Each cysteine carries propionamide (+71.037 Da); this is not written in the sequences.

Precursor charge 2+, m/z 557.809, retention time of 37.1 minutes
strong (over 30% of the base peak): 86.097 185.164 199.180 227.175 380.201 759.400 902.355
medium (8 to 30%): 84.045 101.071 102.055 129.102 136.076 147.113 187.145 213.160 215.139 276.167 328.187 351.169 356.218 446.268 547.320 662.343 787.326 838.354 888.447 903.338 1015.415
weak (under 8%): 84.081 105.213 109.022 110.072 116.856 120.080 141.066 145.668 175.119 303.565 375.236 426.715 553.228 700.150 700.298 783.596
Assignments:
  175.119 y1 +R
  276.167 y2 +T
  375.236 y3 +V
  446.268 y4 +A
  547.320 y5 +T
  662.343 y6 +N(+0.98)
  759.400 y7 +P
  380.201 y7 2+
  888.447 y8 +E
  227.175 b2 +LI
  356.218 b3 +E
  199.180 a2
  84.045 imm E-H2O
  86.097 imm L/I
  102.055 imm E
Interpretation: LIEPN(+0.98)TAVTR
ID confidence: secure
Competing matches: n/a
Theoretical neutral mass: 1113.6030 Da; Share of listed intensity explained: 54%; Cleavages seen: 8 of 9; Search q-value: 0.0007; Neutral mass: 1113.603 Da; Stretches of unproven order: none

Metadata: The material is from Bos taurus. Experimental condition: strain: German Holstein; material: kidney cortex and medulla; medium: total mixed ration, 15% crude protein. Enzymatic digestion was performed using trypsin. The instrument in this experiment was Q Exactive HF.